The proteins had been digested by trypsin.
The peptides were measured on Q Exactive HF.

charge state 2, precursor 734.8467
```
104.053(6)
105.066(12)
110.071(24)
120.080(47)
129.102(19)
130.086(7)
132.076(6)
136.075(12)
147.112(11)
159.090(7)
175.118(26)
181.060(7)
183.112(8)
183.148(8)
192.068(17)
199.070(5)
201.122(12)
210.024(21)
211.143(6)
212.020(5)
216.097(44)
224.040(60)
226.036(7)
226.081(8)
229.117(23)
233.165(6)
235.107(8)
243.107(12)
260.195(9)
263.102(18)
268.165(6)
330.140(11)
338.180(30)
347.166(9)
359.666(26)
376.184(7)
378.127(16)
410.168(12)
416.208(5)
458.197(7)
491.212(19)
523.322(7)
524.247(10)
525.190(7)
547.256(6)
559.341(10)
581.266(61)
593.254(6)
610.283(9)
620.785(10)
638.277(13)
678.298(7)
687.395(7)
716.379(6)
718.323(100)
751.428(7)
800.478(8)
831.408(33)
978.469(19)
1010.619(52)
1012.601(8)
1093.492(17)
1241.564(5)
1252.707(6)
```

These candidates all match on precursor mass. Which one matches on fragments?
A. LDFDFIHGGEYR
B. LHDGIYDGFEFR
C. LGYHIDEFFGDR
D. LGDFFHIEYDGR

Pick A, LDFDFIHGGEYR. Matched b and y ions stand at 17 for A, 2 for B, 3 for C and 3 for D.

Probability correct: 99%
Peak labels: 718.323 [y6], 581.266 [y5], 120.080 [imm F], 831.408 [y7], 338.180 [y2], 359.666 [y6²⁺], 175.118 [y1], 110.071 [imm H], 229.117 [b2], 978.469 [y8], 491.212 [b4], 263.102 [internal-DF], 1093.492 [y9], 378.127 [internal-DFD], 638.277 [b5], 410.168 [internal-FDF], 201.122 [a2], 136.075 [imm Y], 620.785 [y10²⁺], 524.247 [y4], 610.283 [a5], 235.107 [internal-DF-CO], 678.298 [y11²⁺], 376.184 [b3], 547.256 [y9²⁺], 416.208 [y7²⁺]
Likely interfering peptide: SQNQPLLQAIDLK, 2+, precursor 734.41. Ions: 147.112 [y1], 216.097 [b2], 260.195 [y2], 330.140 [b3], 458.197 [b4], 559.341 [y5], 800.478 [y7], 1010.619 [y9]